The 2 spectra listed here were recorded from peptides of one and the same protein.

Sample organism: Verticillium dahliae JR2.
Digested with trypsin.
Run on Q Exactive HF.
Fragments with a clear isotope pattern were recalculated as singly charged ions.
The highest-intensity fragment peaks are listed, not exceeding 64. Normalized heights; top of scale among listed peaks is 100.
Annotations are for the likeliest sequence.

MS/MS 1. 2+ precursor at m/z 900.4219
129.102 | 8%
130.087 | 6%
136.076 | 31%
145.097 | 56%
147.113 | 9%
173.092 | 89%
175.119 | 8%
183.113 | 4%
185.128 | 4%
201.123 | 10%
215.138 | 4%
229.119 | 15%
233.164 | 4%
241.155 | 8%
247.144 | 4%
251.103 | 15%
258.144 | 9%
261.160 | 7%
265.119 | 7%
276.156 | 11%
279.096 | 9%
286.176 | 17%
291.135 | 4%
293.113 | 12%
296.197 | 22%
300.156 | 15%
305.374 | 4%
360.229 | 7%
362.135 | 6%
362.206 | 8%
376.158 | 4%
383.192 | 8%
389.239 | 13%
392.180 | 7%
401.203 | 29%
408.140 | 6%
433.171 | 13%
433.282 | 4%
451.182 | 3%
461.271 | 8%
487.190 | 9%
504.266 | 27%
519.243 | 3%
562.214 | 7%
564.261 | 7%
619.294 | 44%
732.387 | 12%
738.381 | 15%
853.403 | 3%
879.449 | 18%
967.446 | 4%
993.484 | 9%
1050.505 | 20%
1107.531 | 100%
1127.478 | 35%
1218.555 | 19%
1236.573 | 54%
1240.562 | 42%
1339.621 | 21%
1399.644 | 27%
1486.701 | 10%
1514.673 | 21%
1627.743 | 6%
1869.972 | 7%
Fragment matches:
y1 147.113
y2 276.156
y3 389.239
y4 504.266
y5 619.294
y6 732.387
y7 879.449
y8 993.484
y9 1050.505
y10 1107.531
y11 1236.573
y12 1399.644
y13 1514.673
y14 1627.743
b2 173.092
b3 286.176
b4 401.203
b5 564.261
y1-18 129.102
y1-17 130.087
y2-18 258.144
y11-18 1218.555
b4-18 383.192
a2 145.097
int. AL 185.128
int. LD-28 201.123
int. LD 229.119
int. FI-28 233.164
int. DY-28 251.103
int. FI 261.160
int. YE-28 265.119
int. DY 279.096
int. YE 293.113
int. ALD 300.156
int. GGNF 376.158
int. LDY 392.180
int. DYE 408.140
immonium Y 136.076
Assignment: TALDYEGGNFIDDLEK [99%]

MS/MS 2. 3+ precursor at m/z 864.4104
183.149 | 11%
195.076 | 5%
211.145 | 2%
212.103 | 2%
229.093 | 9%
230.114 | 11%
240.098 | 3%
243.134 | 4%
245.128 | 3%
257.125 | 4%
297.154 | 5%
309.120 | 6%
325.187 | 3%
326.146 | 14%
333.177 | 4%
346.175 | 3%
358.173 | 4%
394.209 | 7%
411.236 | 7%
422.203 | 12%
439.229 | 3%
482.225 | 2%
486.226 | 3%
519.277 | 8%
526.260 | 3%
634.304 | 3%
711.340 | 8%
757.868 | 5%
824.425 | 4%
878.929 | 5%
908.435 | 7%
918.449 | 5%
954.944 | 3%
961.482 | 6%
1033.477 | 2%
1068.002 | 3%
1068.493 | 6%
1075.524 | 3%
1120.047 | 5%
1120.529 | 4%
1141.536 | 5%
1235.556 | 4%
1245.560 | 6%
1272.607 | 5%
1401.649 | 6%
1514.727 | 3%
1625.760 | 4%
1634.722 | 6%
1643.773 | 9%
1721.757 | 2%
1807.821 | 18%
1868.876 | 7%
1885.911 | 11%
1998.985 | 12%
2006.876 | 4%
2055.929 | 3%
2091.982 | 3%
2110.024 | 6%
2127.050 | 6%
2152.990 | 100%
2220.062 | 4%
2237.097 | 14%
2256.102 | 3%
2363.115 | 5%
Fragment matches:
y3 333.177
y5 519.277
y6 634.304
y9 918.449
y10 1033.477
y12 1245.560
y17 1807.821
y18(2+) 954.944
y19 2055.929
y20 2152.990
y22 2363.115
b3 229.093
b4 326.146
b5 439.229
b11 1075.524
y20-18(2+) 1068.002
y20-17(2+) 1068.493
b4-17 309.120
b5-17 422.203
a5 411.236
int. PI-28 183.149
int. PI 211.145
int. NP 212.103
int. PF 245.128
int. NPI 325.187
int. PFT 346.175
Assignment: GGNPIPFTPGHRDPDDNAVDSVGEK [99%]

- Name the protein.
  Cupin type-1 domain-containing protein (BJF96_g6168, A0A2J8DTG0).

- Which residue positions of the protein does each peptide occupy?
  GGNPIPFTPGHRDPDDNAVDSVGEK (41-65), TALDYEGGNFIDDLEK (173-188).

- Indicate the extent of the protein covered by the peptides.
  41 of 464 residues; coverage 9%.